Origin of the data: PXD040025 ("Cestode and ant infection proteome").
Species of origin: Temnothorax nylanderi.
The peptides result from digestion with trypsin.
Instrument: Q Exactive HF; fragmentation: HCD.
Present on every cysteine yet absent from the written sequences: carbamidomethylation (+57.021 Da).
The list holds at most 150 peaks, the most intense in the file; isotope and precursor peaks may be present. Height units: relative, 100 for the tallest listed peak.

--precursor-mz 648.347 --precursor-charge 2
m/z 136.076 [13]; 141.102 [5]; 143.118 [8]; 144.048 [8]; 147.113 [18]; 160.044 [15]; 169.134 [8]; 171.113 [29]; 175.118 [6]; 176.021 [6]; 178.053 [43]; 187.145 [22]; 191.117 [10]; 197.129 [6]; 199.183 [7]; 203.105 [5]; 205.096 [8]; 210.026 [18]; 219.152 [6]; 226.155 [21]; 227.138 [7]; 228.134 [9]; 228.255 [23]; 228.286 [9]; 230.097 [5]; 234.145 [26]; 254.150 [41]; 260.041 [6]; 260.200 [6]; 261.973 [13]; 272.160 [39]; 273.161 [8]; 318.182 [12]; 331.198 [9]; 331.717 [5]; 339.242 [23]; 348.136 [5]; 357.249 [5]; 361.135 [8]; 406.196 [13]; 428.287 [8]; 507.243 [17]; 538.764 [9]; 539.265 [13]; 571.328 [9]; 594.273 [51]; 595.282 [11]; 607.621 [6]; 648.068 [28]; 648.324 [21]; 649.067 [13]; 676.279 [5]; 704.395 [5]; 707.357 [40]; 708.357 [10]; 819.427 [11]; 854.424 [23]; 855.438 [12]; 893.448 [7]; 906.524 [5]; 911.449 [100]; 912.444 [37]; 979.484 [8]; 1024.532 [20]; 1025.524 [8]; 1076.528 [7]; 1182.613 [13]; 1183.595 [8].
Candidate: LGTLGFLSTGDSK
Posterior probability: 0.99
Modified residues: none
Theoretical neutral mass: 1294.6769 Da
Intensity explained: 48%
Bond coverage: 11 of 12
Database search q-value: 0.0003
Neutral mass: 1294.679 Da
Residues whose order the peaks leave open: G10-D11
Interpreted peaks: 911.449: y9; 594.273: y6; 254.150: b3-H2O; 707.357: y7; 272.160: b3; 171.113: b2; 234.145: y2; 854.424: y8; 1024.532: y10; 147.113: y1; 507.243: y5; 1182.613: y12; 406.196: y4; 318.182: int LGF; 595.282: y6 iso1; 708.357: y7 iso1; 571.328: b6-H2O; 143.118: a2; 273.161: b3 iso1; 205.096: int GF; 361.135: int STGD